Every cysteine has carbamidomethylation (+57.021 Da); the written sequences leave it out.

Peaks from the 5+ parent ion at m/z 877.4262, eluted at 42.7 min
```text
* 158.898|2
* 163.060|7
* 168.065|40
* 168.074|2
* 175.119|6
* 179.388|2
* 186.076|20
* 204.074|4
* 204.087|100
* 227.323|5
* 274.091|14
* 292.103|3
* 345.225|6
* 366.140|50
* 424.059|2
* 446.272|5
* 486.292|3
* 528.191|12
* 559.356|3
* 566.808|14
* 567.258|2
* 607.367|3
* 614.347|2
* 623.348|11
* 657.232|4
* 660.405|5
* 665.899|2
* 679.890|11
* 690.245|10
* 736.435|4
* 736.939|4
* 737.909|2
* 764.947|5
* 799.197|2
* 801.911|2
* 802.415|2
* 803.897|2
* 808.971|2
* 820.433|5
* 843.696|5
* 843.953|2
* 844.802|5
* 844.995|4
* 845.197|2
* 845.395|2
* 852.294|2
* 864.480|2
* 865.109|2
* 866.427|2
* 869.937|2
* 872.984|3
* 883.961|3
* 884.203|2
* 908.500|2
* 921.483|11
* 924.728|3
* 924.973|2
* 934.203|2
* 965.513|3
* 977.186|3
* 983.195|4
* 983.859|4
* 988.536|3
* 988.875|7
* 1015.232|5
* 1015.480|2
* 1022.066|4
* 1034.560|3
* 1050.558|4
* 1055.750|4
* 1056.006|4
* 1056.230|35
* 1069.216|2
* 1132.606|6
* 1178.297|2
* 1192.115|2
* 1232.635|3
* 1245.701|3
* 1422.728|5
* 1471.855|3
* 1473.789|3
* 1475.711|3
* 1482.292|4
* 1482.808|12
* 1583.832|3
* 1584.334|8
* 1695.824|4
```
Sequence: LSLHRPALEDLLLGSEANLTCTLTGLR carrying about 1420 Da of N-glycan of unsettled composition
Conf.: 90%
Close rivals: none in contention
Neutral mass: 4382.095 Da
Peak labels: 175.119 = y1; 345.225 = y3; 446.272 = y4; 559.356 = y5; 660.405 = y6; 820.433 = y7; 921.483 = y8; 1034.560 = y9; 607.367 = b5; 1132.606 = b10; 566.808 = b10^2; 1245.701 = b11; 623.348 = b11^2; 679.890 = b12^2; 1471.855 = b13; 736.435 = b13^2; 764.947 = b14^2; 872.984 = b16^2; 908.500 = b17^2; 965.513 = b18^2; 1022.066 = b19^2; 802.415 = b22^3; 1475.711 = y14-NH3; 614.347 = b11-H2O^2; 864.480 = b16-NH3^2; 168.065 = HexNAc-2H2O; 186.076 = HexNAc-H2O; 204.087 = HexNAc; 366.140 = HexHexNAc; 528.191 = Hex2HexNAc; 988.536 = Y0^3; 1056.230 = Y1^3; 1482.292 = Y0^2; 1583.832 = Y1^2; 736.939 = b13^2+i; 988.875 = Y0^3+i; 1584.334 = Y1^2+i

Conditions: Experimental condition: material: plasma. The proteins were cleaved with trypsin. Fragmented using HCD.